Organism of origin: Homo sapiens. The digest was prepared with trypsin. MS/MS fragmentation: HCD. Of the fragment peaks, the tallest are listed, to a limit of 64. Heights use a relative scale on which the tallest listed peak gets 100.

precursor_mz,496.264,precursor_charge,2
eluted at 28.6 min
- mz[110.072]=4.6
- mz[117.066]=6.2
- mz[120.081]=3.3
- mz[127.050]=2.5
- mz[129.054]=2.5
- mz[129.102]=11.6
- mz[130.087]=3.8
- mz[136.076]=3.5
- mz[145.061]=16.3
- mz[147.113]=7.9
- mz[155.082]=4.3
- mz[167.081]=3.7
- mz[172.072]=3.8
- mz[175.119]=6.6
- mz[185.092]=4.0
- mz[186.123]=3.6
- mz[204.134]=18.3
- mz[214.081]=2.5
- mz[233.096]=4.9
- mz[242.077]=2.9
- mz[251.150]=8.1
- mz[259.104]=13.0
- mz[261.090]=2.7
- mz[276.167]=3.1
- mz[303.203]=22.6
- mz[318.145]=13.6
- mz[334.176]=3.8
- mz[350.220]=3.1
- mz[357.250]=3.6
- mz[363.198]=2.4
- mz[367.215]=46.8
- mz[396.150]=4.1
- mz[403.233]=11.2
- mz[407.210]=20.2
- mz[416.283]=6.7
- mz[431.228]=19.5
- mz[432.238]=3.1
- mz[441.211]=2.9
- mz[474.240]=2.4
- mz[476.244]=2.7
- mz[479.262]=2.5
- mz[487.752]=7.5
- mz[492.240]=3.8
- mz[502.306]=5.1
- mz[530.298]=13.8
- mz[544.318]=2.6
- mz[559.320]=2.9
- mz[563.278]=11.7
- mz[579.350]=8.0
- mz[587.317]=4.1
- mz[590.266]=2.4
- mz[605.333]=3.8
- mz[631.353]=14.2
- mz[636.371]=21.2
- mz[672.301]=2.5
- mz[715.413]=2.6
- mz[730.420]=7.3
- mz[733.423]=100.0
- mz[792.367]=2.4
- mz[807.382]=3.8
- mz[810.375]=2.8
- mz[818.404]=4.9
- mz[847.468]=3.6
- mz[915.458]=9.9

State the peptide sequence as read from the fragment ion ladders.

The precursor is at m/z 496.264, its charge is 2+, and its neutral mass is 990.513 Da.

y-ion series, C-terminus onward, starting at 19.018 (water plus a proton):
y1 147.113: +128.095 = K
y2 204.134: +57.021 = G
y3 303.203: +99.069 = V
y4 416.283: +113.080 = L/I
y5 579.350: +163.067 = Y
y6 636.371: +57.021 = G
y7 733.423: +97.052 = P
y8 847.468: +114.045 = N
From: last y ion; to: whole peptide (MH+); difference: 144.05 = a gap that may be G + S (this step gives no order)

Reading from the N-terminal end, the b series starts at a proton (1.007):
b2 145.061: +144.054 = a gap that may be G + S (this step gives no order)
b3 259.104: +114.043 = N

The steps fix [144.054 Da]NPGYLVGK, where a mass stands for residues that they leave open. L is written for L/I.

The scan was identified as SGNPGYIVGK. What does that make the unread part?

144.054 = SG (calculated 144.053)
Total: 990.513 Da calculated, 990.513 Da from the precursor.

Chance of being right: 0.99
Assigned peaks:
a2: 117.066
b2-H2O: 127.050
y1-H2O: 129.102
y1-NH3: 130.087
Y immonium: 136.076
b2: 145.061
y1: 147.113
int(PG): 155.082
int(GN): 172.072
y2-H2O: 186.123
y2: 204.134
b3-NH3: 242.077
b3: 259.104
y3: 303.203
int(PGY): 318.145
int(GYI): 334.176
y7++: 367.215
b5-NH3: 396.150
y4: 416.283
int(PGYI): 431.228
p-NH3++: 487.752
int(PGYIV): 530.298
y5: 579.350
int(PGYIVG): 587.317
y6: 636.371
b7-NH3: 672.301
y7: 733.423
y8: 847.468